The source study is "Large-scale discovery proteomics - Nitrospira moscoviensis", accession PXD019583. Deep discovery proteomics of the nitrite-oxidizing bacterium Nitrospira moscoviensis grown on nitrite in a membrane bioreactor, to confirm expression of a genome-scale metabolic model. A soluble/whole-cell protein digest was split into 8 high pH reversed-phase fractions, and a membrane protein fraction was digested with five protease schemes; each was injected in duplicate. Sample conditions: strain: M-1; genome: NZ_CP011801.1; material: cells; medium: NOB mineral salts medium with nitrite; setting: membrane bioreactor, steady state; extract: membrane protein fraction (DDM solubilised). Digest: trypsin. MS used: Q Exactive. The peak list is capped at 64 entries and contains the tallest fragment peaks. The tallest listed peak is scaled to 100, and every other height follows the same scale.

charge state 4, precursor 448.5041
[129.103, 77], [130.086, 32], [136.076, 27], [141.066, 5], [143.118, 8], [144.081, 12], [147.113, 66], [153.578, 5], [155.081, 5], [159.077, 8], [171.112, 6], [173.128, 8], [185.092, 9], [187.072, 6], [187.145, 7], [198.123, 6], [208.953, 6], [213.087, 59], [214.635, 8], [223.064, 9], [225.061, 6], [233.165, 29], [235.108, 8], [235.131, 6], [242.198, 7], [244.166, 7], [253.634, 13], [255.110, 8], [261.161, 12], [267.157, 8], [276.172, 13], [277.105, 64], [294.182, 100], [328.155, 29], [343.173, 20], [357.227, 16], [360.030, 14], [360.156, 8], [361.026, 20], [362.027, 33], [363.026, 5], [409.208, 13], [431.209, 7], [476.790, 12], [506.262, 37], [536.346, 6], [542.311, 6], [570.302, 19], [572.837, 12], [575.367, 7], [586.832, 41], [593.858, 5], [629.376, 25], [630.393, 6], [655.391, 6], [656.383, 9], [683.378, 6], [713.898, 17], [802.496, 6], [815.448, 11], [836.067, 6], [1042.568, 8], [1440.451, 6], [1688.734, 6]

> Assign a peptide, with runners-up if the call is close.
1) ADRIGGLLRYGIPDFK: 0.99

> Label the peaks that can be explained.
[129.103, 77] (y1-H2O), [130.086, 32] (y1-NH3), [136.076, 27] (imm Y), [141.066, 5] (?), [143.118, 8] (?), [144.081, 12] (?), [147.113, 66] (y1), [153.578, 5] (?), [155.081, 5] (?), [159.077, 8] (a2), [171.112, 6] (?), [173.128, 8] (?), [185.092, 9] (?), [187.072, 6] (b2), [187.145, 7] (?), [198.123, 6] (?), [208.953, 6] (?), [213.087, 59] (?), [214.635, 8] (?), [223.064, 9] (?), [225.061, 6] (?), [233.165, 29] (?), [235.108, 8] (?), [235.131, 6] (?), [242.198, 7] (?), [244.166, 7] (?), [253.634, 13] (y4++), [255.110, 8] (?), [261.161, 12] (?), [267.157, 8] (?), [276.172, 13] (y2-H2O), [277.105, 64] (?), [294.182, 100] (y2), [328.155, 29] (?), [343.173, 20] (b3), [357.227, 16] (?), [360.030, 14] (?), [360.156, 8] (int PDF), [361.026, 20] (?), [362.027, 33] (?), [363.026, 5] (?), [409.208, 13] (y3), [431.209, 7] (?), [476.790, 12] (b9++), [506.262, 37] (y4), [536.346, 6] (?), [542.311, 6] (?), [570.302, 19] (b6), [572.837, 12] (?), [575.367, 7] (?), [586.832, 41] (b11++), [593.858, 5] (?), [629.376, 25] (?), [630.393, 6] (?), [655.391, 6] (a7), [656.383, 9] (?), [683.378, 6] (b7), [713.898, 17] (?), [802.496, 6] (?), [815.448, 11] (?), [836.067, 6] (?), [1042.568, 8] (?), [1440.451, 6] (?), [1688.734, 6] (?)